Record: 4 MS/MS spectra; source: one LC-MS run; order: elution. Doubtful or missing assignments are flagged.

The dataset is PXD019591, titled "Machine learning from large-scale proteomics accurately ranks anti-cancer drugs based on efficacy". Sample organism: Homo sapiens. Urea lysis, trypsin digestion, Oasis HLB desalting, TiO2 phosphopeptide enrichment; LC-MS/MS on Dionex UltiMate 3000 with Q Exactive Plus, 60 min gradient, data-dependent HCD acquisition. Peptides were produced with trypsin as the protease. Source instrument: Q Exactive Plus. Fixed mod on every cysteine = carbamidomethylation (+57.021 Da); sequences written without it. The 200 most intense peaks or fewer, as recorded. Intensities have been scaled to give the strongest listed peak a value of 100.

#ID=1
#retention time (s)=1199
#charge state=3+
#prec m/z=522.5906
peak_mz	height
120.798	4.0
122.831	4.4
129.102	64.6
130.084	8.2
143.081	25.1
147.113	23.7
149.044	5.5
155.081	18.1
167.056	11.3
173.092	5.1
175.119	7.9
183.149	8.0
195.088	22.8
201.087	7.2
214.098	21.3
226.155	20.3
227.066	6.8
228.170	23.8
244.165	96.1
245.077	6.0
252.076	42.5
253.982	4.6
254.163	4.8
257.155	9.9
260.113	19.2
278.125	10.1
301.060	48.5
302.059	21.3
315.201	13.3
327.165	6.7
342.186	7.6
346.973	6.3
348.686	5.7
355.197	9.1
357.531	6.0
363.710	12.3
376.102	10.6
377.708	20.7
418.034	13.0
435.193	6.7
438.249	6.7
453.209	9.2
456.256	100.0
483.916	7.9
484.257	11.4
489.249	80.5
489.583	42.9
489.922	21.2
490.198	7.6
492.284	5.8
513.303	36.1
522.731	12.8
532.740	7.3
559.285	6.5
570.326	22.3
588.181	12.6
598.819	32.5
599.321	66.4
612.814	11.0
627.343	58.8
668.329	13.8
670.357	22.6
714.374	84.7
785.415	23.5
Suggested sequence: no confident match
Precursor neutral mass: 1564.750 Da

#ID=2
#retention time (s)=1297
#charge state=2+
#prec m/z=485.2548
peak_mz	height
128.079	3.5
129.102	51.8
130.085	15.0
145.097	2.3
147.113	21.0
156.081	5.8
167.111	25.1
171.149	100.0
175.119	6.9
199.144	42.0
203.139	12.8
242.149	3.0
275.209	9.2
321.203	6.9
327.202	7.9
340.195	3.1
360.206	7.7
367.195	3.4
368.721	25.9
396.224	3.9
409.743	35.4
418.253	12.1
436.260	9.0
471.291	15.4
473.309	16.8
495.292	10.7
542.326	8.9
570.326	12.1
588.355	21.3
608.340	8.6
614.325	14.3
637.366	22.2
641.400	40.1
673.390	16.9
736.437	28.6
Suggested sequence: no confident match
Precursor neutral mass: 968.495 Da

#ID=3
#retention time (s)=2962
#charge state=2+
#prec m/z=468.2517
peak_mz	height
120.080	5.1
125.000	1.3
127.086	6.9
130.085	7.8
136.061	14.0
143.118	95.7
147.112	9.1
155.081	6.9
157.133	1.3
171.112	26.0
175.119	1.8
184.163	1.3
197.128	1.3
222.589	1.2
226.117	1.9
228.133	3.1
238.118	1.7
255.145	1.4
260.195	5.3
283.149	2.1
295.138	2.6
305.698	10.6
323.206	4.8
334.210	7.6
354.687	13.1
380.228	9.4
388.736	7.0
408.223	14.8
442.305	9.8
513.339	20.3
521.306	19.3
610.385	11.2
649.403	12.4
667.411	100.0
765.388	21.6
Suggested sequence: AVGPAS(+79.97)ILK
Confidence in the match: fairly confident, 95%
Mods: phosphorylation on S6
Backbone bonds with an ion: 4 of 8
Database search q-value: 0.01
Protein's organism: Homo sapiens
Precursor neutral mass: 934.489 Da
Order not shown by the fragments: A1-V2, P4-I7
Annotation:
internal GP-CO: 127.086
y1-NH3+: 130.085
a2+: 143.118
y1+: 147.112
internal GP: 155.081
b2+: 171.112
internal GPA: 226.117
b3+: 228.133
y2+: 260.195
y6-H3PO4++: 305.698
y7-H3PO4++: 334.210
y6++: 354.687
y4-H3PO4+: 442.305
y5-H3PO4+: 513.339
y6-H3PO4+: 610.385
y7-H3PO4+: 667.411
y7+: 765.388

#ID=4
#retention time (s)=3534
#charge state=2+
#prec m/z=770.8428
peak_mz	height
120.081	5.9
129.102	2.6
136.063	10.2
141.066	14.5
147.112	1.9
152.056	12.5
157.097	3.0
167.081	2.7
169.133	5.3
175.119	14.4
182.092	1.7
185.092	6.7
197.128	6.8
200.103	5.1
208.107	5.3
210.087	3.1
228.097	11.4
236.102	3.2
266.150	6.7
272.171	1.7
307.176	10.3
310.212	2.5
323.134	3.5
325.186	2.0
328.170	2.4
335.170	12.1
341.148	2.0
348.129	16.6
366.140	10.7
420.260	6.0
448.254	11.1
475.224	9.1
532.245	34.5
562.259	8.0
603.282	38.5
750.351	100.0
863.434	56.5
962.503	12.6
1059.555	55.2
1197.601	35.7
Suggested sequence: not identified
Precursor neutral mass: 1539.671 Da